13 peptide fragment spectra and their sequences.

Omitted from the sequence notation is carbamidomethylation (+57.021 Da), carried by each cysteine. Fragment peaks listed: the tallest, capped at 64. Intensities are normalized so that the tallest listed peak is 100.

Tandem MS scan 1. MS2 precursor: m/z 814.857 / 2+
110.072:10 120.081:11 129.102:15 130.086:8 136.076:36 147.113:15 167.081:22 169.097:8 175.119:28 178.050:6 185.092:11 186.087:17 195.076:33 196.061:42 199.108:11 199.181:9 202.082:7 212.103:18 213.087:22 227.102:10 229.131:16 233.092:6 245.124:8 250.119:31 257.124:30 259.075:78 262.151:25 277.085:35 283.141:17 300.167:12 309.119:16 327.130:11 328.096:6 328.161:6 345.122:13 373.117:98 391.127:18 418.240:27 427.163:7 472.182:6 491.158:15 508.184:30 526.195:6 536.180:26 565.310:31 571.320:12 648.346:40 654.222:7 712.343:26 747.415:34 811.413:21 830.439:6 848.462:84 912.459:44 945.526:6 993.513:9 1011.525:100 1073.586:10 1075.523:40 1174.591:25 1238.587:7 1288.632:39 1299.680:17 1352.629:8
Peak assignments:
y1 +R 175.119
y2 +S 262.151
y4 +GV 418.240
y5 +F 565.310
y6 +M(ox) 712.343
y7 +V 811.413
y8 +T 912.459
y9 +Y 1075.523
y10 +Y 1238.587
y11 +N 1352.629
b2 +EM(ox) 277.085
b3 +N 391.127
y2-NH3 245.124
y6-CH4SO 648.346
y7-CH4SO 747.415
y8-CH4SO 848.462
y9-CH4SO 1011.525
y10-CH4SO 1174.591
y11-CH4SO 1288.632
b2-CH4SO 213.087
b2-H2O 259.075
b3-CH4SO 327.130
b3-H2O 373.117
b4-H2O 536.180
imm. F 120.081
imm. Y 136.076
Call: EM(ox)NYYTVM(ox)FGVSR, 0.99
Molecular formula: C71H105N17O23S2 | Cleavages seen: 10 of 12

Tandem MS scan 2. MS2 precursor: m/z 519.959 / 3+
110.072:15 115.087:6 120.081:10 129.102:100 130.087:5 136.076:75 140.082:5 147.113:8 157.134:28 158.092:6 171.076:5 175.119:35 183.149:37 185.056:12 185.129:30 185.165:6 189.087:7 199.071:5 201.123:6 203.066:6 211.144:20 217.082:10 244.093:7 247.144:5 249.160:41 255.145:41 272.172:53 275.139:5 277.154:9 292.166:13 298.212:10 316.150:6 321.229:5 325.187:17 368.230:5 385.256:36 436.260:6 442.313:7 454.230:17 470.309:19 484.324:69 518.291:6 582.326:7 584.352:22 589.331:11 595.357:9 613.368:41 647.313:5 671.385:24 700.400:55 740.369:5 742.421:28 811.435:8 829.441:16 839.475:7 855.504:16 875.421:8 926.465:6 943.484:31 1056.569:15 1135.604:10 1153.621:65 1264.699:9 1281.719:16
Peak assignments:
y1 +R 175.119
y2 +P 272.172
y3 +L 385.256
y4 +V 484.324
y5 +E 613.368
y6 +S 700.400
y7 +E 829.441
y8 +N 943.484
y9 +L 1056.569
y10 +P 1153.621
y11 +K 1281.719
b2 +IY 277.154
y1-NH3 158.092
y2-NH3 255.145
y3-NH3 368.230
y5-H2O 595.357
y7-H2O 811.435
y8-NH3 926.465
y10-H2O 1135.604
y11-NH3 1264.699
a2 249.160
PL-CO internal 183.149
ES-CO internal 189.087
ES-H2O internal 199.071
PL internal 211.144
ES internal 217.082
NE internal 244.093
YK internal 292.166
SEV internal 316.150
PLN internal 325.187
PLNE internal 454.230
imm. Y 136.076
Call: IYKPLNESEVLPR, 0.99
Molecular formula: C71H116N18O21 | Cleavages seen: 11 of 12

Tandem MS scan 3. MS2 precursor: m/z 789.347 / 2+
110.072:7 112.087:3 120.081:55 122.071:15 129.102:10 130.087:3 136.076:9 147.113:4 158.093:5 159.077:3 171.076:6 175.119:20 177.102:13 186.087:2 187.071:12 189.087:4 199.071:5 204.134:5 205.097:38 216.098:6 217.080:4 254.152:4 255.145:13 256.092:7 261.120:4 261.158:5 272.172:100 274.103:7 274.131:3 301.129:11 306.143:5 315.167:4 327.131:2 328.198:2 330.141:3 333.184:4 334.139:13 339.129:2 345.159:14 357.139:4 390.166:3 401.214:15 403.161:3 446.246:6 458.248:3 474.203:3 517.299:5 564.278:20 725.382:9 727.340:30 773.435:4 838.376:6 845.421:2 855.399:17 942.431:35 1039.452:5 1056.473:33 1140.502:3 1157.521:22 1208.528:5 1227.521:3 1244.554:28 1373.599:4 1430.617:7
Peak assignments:
y1 +R 175.119
y2 +P 272.172
y3 +E 401.214
y4 +Y 564.278
y5 +Y 727.340
y6 +Q 855.399
y7 +S 942.431
y8 +N 1056.473
y9 +T 1157.521
y10 +S 1244.554
y11 +E 1373.599
y12 +G 1430.617
b2 +FG 205.097
b3 +E 334.139
y1-NH3 158.093
y2-NH3 255.145
y6-NH3 838.376
y8-NH3 1039.452
y9-NH3 1140.502
y10-NH3 1227.521
b4-H2O 403.161
a2 177.102
a3 306.143
GE-CO internal 159.077
ST-H2O internal 171.076
GE internal 187.071
ST internal 189.087
ES-H2O internal 199.071
TN internal 216.098
ES internal 217.080
GES-H2O internal 256.092
GES internal 274.103
YY internal 327.131
NSQ internal 330.141
YEP internal 390.166
imm. R-NH3 112.087
imm. F 120.081
imm. Y 136.076
Call: FGESTNSQYYEPR, 0.99
Molecular formula: C69H96N18O25 | Cleavages seen: 12 of 12

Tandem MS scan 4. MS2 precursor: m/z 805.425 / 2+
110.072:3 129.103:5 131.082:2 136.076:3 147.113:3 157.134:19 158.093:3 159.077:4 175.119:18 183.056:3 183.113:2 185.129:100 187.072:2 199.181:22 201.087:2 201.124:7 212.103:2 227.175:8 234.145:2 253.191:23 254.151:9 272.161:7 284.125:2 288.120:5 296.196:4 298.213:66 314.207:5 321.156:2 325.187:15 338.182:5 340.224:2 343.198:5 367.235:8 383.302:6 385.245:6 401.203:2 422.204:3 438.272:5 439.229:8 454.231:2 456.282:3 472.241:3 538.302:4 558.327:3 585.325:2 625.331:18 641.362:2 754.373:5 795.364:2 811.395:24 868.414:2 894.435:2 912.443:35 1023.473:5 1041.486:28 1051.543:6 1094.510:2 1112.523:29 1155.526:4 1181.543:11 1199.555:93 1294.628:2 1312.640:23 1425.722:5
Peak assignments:
y1 +R 175.119
y2 +Y 338.182
y3 +T 439.229
y4 +V 538.302
y5 +S 625.331
y6 +E 754.373
y7 +G 811.395
y8 +T 912.443
y9 +E 1041.486
y10 +A 1112.523
y11 +S 1199.555
y12 +I 1312.640
y13 +L 1425.722
b2 +IA 185.129
b3 +L 298.213
y1-NH3 158.093
y2-NH3 321.156
y3-NH3 422.204
y8-H2O 894.435
y9-H2O 1023.473
y10-H2O 1094.510
y11-H2O 1181.543
y12-H2O 1294.628
a2 157.134
SA-CO internal 131.082
SA internal 159.077
IS-H2O internal 183.113
GE internal 187.072
LI-CO internal 199.181
AE internal 201.087
IS internal 201.124
LI internal 227.175
ISA-H2O internal 254.151
ISA internal 272.161
SAE internal 288.120
LIS-H2O internal 296.196
LIS internal 314.207
ALIS internal 385.245
ISAE internal 401.203
imm. Y 136.076
Call: IALISAETGESVTYR, 0.99
Molecular formula: C70H116N18O25 | Cleavages seen: 13 of 14

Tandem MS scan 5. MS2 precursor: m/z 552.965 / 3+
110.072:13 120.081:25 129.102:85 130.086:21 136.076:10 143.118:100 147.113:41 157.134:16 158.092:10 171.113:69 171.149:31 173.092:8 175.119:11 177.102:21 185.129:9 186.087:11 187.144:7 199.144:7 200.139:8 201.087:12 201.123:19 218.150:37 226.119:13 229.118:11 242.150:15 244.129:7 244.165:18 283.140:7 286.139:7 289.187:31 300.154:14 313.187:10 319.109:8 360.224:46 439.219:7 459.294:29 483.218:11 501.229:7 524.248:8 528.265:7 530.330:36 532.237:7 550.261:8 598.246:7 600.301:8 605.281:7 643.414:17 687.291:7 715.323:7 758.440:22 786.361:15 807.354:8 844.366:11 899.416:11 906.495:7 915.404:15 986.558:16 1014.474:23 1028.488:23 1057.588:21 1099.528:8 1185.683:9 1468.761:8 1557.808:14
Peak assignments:
y1 +K 147.113
y2 +A 218.150
y3 +A 289.187
y4 +A 360.224
y5 +V 459.294
y6 +A 530.330
y7 +L 643.414
y8 +D 758.440
y10 +DI 986.558
y11 +A 1057.588
y12 +K 1185.683
y16 1557.808
b2 +VA 171.113
b3 +E 300.154
b6 +GDK 600.301
b8 +AD 786.361
b10 +ID 1014.474
y1-H2O 129.102
y1-NH3 130.086
y2-H2O 200.139
y2-NH3 201.123
y15-H2O 1468.761
a2 143.118
LA-CO internal 157.134
AE-CO internal 173.092
LA internal 185.129
AE internal 201.087
DI internal 229.118
AVA internal 242.150
DK internal 244.129
AVAA internal 313.187
Call: VAEGDKADIDLAVAAAK, 0.99
Molecular formula: C71H121N19O26 | Cleavages seen: 15 of 16

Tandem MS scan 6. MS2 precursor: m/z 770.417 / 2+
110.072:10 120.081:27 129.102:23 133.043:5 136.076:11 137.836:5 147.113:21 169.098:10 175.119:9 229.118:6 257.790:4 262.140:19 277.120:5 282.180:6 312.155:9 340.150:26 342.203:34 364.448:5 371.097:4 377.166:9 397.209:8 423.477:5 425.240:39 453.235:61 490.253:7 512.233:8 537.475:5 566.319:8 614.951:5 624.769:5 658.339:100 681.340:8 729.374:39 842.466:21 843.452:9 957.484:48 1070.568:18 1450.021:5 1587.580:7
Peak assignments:
y1 +K 147.113
y2 +D 262.140
y3 +D 377.166
y4 +L 490.253
y6 +PA 658.339
y7 +A 729.374
y8 +L 842.466
y9 +D 957.484
y10 +L 1070.568
y1-H2O 129.102
b3-NH3 340.150
b4-NH3 453.235
b5-NH3 566.319
b6-NH3 681.340
AP internal 169.098
DI internal 229.118
LAP internal 282.180
DIL internal 342.203
DLAP internal 397.209
PALDD internal 512.233
Call: QDILLDLAPALDDK, 0.99
Molecular formula: C68H114N16O24 | Cleavages seen: 9 of 13

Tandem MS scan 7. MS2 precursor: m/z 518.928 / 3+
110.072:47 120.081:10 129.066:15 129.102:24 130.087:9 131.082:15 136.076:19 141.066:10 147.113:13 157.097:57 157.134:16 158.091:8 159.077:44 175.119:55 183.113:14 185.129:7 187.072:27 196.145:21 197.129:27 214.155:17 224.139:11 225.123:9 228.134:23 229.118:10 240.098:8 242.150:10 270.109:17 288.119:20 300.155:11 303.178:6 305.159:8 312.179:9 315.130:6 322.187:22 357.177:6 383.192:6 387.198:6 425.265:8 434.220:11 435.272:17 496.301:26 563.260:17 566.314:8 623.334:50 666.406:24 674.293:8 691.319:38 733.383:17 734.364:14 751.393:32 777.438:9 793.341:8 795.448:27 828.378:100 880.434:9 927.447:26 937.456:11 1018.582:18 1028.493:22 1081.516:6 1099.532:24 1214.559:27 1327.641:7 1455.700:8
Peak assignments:
y1 +R 175.119
y3 +AG 303.178
y4 +M 434.220
y5 +E 563.260
y6 +Q 691.319
y7 +H 828.378
y8 +V 927.447
y9 +T 1028.493
y10 +A 1099.532
y11 +D 1214.559
y12 +L 1327.641
y14 +GA 1455.700
b2 +VG 157.097
b3 +A 228.134
y1-NH3 158.091
y6-NH3 674.293
y10-H2O 1081.516
a2 129.102
GA internal 129.066
AL-CO internal 157.134
DA-CO internal 159.077
AL internal 185.129
DA internal 187.072
LD internal 229.118
GAL internal 242.150
DAT-H2O internal 270.109
DAT internal 288.119
ALD internal 300.155
GALD internal 357.177
imm. H 110.072
Call: VGALDATVHQEMAGR, 0.99
Molecular formula: C64H107N21O22S | Cleavages seen: 13 of 14

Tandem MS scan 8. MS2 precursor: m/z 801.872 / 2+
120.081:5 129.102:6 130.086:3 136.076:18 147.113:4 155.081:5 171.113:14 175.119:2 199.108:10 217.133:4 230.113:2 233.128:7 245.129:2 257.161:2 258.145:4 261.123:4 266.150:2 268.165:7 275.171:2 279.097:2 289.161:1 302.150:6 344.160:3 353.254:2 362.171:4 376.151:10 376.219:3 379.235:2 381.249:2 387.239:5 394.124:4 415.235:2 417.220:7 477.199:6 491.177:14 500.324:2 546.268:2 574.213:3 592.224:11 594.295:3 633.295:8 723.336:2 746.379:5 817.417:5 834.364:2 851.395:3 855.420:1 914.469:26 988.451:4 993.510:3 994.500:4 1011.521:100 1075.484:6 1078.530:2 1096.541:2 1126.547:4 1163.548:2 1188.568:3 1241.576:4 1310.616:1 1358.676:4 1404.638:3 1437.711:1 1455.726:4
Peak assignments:
y1 +R 175.119
y3 +GG 289.161
y5 +GA 417.220
y6 +E 546.268
y7 +S 633.295
y8 +L 746.379
y9 +A 817.417
y10 +P 914.469
y11 +P 1011.521
y12 +D 1126.547
y13 +D 1241.576
y14 +Y 1404.638
b2 +TP 199.108
b3 +Y 362.171
b4 +D 477.199
b5 +D 592.224
y11-H2O 993.510
y11-NH3 994.500
b3-H2O 344.160
b5-H2O 574.213
a2 171.113
PY-CO internal 233.128
PY internal 261.123
PPA internal 266.150
YD internal 279.097
PYD internal 376.151
PPAL internal 379.235
YDD internal 394.124
PYDD internal 491.177
imm. Y 136.076
Call: TPYDDPPALSEGAGGR, 0.99
Molecular formula: C68H103N19O26 | Cleavages seen: 12 of 15

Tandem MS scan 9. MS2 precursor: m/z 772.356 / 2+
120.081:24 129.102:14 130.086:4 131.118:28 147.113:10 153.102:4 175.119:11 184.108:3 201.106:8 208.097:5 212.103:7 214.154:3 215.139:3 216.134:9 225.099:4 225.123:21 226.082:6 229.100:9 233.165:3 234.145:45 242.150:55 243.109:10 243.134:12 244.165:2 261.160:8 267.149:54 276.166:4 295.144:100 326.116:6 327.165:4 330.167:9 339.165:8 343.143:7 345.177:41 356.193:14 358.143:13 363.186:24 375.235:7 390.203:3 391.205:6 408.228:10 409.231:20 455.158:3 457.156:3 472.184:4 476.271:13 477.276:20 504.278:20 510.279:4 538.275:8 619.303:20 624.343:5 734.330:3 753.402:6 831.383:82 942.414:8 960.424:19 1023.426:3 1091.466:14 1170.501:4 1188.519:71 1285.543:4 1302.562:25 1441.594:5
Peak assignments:
y1 +R 175.119
y2 +T 276.166
y3 +V 375.235
y4 +E 504.278
y5 +D 619.303
y6 +D 734.330
y7 +P 831.383
y8 +E 960.424
y9 +M 1091.466
y10 +P 1188.519
y11 +N 1302.562
b2 +LQ 242.150
b3 +N 356.193
y8-H2O 942.414
y10-H2O 1170.501
y11-NH3 1285.543
b2-NH3 225.123
b3-NH3 339.165
a2 214.154
NP-CO internal 184.108
PM-CO internal 201.106
NP internal 212.103
PM internal 229.100
QN internal 243.109
EVT internal 330.167
NPM internal 343.143
PME internal 358.143
EPDD internal 457.156
NPME internal 472.184
Call: LQNPMEPDDEVTR, 0.99
Molecular formula: C63H102N18O25S | Cleavages seen: 11 of 12

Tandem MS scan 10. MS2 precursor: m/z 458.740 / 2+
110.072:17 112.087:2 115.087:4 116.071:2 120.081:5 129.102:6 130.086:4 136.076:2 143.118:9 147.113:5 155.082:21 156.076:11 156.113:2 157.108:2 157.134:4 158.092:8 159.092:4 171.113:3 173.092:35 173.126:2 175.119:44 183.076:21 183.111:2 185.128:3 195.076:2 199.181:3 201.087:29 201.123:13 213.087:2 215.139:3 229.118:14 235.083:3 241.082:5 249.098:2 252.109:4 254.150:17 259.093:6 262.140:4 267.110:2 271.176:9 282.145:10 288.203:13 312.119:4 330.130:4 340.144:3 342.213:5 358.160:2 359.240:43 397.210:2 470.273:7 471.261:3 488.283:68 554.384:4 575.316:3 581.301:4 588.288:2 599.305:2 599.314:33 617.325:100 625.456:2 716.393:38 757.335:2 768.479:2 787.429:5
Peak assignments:
y1 +R 175.119
y2 +L 288.203
y3 +A 359.240
y4 +E 488.283
y5 +E 617.325
y6 +V 716.393
y7 +A 787.429
b2 +EA 201.087
y1-H2O 157.108
y1-NH3 158.092
y2-NH3 271.176
y3-NH3 342.213
y4-H2O 470.273
y4-NH3 471.261
y5-H2O 599.314
b2-H2O 183.076
b3-H2O 282.145
a2 173.092
AV-CO internal 143.118
AL-CO internal 157.134
AV internal 171.113
AL internal 185.128
VE-CO internal 201.123
VE internal 229.118
EE-H2O internal 241.082
EE internal 259.093
EEA-H2O internal 312.119
EEA internal 330.130
VEE internal 358.160
imm. R-NH3 112.087
Call: EAVEEALR, 0.99
Molecular formula: C38H65N11O15 | Cleavages seen: 7 of 7

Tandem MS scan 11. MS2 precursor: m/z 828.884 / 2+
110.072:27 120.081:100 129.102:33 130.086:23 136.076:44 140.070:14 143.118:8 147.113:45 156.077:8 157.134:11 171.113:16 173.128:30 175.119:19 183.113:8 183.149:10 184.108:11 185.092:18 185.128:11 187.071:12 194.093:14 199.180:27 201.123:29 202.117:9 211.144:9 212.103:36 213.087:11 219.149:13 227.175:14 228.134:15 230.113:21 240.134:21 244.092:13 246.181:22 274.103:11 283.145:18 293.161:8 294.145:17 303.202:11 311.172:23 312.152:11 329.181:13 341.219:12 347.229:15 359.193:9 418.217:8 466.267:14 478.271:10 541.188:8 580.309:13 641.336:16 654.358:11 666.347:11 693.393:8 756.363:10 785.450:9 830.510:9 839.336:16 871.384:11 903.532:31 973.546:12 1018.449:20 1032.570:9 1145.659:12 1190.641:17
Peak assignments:
y1 +K 147.113
y2 +V 246.181
y3 +T 347.229
y4 +M 478.271
y5 +Y 641.336
y6 +D 756.363
y7 +D 871.384
y8 +F 1018.449
b2 +QT 230.113
b3 +V 329.181
y1-H2O 129.102
y1-NH3 130.086
b2-H2O 212.103
b2-NH3 213.087
b3-H2O 311.172
b3-NH3 312.152
a2 202.117
imm. F 120.081
imm. Y 136.076
Call: QTVFYFDDYMTVK, 0.99
Molecular formula: C78H109N15O23S | Cleavages seen: 10 of 12

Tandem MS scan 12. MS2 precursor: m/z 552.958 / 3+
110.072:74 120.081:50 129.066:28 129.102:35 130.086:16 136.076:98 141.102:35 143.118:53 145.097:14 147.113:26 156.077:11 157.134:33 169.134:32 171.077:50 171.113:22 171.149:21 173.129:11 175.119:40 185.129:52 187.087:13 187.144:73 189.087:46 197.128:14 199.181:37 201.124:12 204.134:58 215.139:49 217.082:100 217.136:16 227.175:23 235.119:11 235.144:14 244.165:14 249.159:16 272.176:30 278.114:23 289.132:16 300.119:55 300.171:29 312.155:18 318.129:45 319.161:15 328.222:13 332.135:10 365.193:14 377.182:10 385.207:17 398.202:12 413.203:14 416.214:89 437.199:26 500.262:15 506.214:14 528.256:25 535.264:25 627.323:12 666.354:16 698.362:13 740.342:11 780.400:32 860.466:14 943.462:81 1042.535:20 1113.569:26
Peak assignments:
y1 +K 147.113
y2 +G 204.134
y3 +D 319.161
y4 +P 416.214
y6 +IH 666.354
y7 +N 780.400
y8 +Y 943.462
y9 +V 1042.535
y10 +A 1113.569
b2 +TD 217.082
b3 +T 318.129
y1-H2O 129.102
y1-NH3 130.086
y4-H2O 398.202
y5-H2O 535.264
b3-H2O 300.119
b4-H2O 413.203
a2 189.087
AV-CO internal 143.118
LA-CO internal 157.134
AV internal 171.113
LA internal 185.129
TL-CO internal 187.144
TL-H2O internal 197.128
LL-CO internal 199.181
TL internal 215.139
LL internal 227.175
HP internal 235.119
YN internal 278.114
TLL internal 328.222
NIH internal 365.193
VYN internal 377.182
YNIH internal 528.256
imm. H 110.072
imm. Y 136.076
Call: TDTLLAVYNIHPDGK, 0.99
Molecular formula: C74H117N19O24 | Cleavages seen: 11 of 14

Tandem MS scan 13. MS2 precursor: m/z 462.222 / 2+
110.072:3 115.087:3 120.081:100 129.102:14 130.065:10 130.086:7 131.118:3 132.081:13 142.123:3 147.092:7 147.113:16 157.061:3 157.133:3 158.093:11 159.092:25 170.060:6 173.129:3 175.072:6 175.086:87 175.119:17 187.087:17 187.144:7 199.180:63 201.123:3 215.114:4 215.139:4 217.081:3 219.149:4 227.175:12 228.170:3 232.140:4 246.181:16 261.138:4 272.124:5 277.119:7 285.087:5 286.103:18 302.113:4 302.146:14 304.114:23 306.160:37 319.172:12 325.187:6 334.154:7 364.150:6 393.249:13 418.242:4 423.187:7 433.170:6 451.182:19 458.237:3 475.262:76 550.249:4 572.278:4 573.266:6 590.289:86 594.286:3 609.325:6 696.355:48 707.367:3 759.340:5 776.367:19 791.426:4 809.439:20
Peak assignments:
y1 +R 175.119
y2 +G 232.140
y3 +S 319.172
y4 +V 418.242
y5 +G 475.262
y6 +D 590.289
y7 +W 776.367
b2 +FW 334.154
y1-NH3 158.093
y2-NH3 215.114
y3-NH3 302.146
y5-NH3 458.237
y6-H2O 572.278
y6-NH3 573.266
y7-NH3 759.340
a2 306.160
DGV internal 272.124
WD internal 302.113
imm. F 120.081
imm. W 159.092
Call: FWDGVSGR, 0.99
Molecular formula: C42H58N12O12 | Cleavages seen: 7 of 7

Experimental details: Organisms in this study: Spodoptera frugiperda and Trichoplusia ni. The proteins were cleaved with trypsin. The peak lists were processed by MaxQuant, which moves fragments of known charge to their 1+ m/z.